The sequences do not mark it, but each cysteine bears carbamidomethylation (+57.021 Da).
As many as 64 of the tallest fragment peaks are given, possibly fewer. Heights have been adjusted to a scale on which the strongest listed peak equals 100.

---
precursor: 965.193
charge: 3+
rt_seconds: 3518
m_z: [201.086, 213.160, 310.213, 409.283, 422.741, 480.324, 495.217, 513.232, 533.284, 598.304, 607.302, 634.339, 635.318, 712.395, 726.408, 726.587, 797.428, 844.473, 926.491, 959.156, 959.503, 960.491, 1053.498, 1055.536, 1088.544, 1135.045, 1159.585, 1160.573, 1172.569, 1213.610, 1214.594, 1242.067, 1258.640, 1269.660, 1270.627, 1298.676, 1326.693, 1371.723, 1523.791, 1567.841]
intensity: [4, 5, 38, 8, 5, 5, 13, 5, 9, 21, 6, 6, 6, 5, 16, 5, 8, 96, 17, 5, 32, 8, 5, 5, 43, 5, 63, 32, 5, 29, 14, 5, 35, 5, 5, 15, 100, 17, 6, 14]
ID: DLDRLLAEETGLPVLVAEDPLTCVVR - firm
Modified residues: only the fixed ones; Elemental formula: C126H213N33O42S; Monoisotopic mass: 2892.5267 Da; Residues the ladder does not order: D1-L6, A7-E8, T10-G11, P13-V14, P20-L21, C23-R26
What each peak is: 533.284: y4, 634.339: y5 +T, 844.473: y7 +PL, 422.741: y7(2+), 959.503: y8 +D, 1088.544: y9 +E, 1159.585: y10 +A, 1258.640: y11 +V, 1371.723: y12 +L, 1567.841: y14 +PV, 726.408: b6, 926.491: b8 +AE, 1055.536: b9 +E, 1213.610: b11 +TG, 607.302: b11(2+), 1326.693: b12 +L, 598.304: b11-H2O(2+), 201.086: AE internal, 213.160: VL internal, 310.213: LPV internal, 409.283: PVLV internal

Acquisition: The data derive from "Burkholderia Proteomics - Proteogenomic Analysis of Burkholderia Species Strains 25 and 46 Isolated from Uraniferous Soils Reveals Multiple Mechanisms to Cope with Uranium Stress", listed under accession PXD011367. This one is from Burkholderia sp. H5.7(2011). Sample conditions: strain: SRS-46; genome: SAMN08567954; material: cells; treatment: untreated (no uranium); dose: 0 µM uranium; time: 1 day; medium: 4 M medium with 0.04% yeast extract. Peptides were produced with trypsin as the protease. MS used: Q Exactive.